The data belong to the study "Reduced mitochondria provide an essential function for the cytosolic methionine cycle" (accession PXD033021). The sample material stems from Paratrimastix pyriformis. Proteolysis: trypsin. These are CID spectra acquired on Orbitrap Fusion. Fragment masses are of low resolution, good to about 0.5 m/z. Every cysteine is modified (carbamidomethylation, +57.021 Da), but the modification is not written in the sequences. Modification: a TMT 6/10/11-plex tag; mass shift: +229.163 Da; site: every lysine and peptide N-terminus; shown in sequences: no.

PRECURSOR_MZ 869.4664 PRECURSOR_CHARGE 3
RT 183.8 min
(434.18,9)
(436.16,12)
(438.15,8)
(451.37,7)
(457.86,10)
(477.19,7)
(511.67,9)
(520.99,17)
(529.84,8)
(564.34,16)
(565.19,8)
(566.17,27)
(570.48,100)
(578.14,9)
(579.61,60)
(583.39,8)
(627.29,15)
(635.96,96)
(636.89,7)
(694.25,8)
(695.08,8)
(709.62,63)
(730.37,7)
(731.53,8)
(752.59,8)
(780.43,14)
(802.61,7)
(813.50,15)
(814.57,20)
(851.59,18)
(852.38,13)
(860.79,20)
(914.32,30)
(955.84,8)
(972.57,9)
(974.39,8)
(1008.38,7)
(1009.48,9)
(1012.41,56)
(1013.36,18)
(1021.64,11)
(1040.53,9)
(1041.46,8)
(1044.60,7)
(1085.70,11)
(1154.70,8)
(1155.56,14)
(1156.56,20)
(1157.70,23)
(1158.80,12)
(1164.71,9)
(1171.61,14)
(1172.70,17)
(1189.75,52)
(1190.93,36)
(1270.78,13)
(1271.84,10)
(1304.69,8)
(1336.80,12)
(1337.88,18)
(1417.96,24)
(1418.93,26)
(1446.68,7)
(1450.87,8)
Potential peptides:
1. QPTAWTGSVLFPQIATLQGTNF, 0.90
Mods: only the fixed ones; Neutral mass: 2605.377 Da
Fragment assignments: 438.15: y4; 566.17: y5; 780.43: y7; 851.59: y8; 1189.75: y11; 1336.80: y12; 627.29: b4; 813.50: b5; 529.84: b8²⁺; 1157.70: b9; 579.61: b9²⁺; 1270.78: b10; 635.96: b10²⁺; 1417.96: b11; 709.62: b11²⁺; 914.32: b15²⁺; 1040.53: b8-H2O; 955.84: b16-H2O²⁺; 1012.41: b17-H2O²⁺; 1041.46: b8-H2O 13C; 1158.80: b9 13C; 1190.93: y11 13C; 1271.84: b10 13C; 1418.93: b11 13C